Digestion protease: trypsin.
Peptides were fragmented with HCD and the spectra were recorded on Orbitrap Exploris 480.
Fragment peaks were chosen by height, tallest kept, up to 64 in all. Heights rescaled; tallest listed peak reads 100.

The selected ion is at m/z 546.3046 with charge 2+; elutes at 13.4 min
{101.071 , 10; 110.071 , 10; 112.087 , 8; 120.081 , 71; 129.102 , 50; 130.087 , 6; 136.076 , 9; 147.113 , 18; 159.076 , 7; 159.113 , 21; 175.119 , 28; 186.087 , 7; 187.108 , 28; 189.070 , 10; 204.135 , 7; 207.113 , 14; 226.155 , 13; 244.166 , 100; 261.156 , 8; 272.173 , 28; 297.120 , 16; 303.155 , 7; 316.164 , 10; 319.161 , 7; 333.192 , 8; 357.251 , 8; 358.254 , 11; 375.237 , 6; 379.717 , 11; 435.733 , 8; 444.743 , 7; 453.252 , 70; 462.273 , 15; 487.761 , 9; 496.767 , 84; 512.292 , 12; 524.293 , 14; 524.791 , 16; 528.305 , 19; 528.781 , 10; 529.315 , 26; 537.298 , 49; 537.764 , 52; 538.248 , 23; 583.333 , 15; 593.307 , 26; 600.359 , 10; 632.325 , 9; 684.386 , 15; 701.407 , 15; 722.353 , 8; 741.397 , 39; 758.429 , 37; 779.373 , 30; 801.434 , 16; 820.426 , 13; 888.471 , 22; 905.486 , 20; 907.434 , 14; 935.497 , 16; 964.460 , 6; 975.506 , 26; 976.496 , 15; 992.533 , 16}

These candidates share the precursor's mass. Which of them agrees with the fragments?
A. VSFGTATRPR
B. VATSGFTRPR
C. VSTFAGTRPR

A
Matched b and y ions: 13 for A, 6 for B and 9 for C.

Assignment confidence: firm
Labelled peaks:
mz,ion
496.767,y9²⁺
120.081,Imm-F
453.252,y8²⁺
537.298,precursor-H2O²⁺
741.397,y7-NH3
758.429,y7
175.119,y1
272.173,y2
187.108,b2
975.506,y9-NH3
529.315,y4
888.471,y8-NH3
159.113,a2
905.486,y8
992.533,y9
583.333,y5-NH3
701.407,y6
684.386,y6-NH3
820.426,b8
512.292,y4-NH3
379.717,y7²⁺
316.164,b3-H2O
600.359,y5
487.761,y9-H2O²⁺
112.087,Imm-R-NH3
444.743,y8-NH3²⁺
159.076,int(GT)
Probably mixed in: QGQGEMSLSR, charge 2, m/z 546.76; its peaks: b2 186.087, y3 375.237, y5 593.307, y6 722.353, y7 779.373, y8 907.434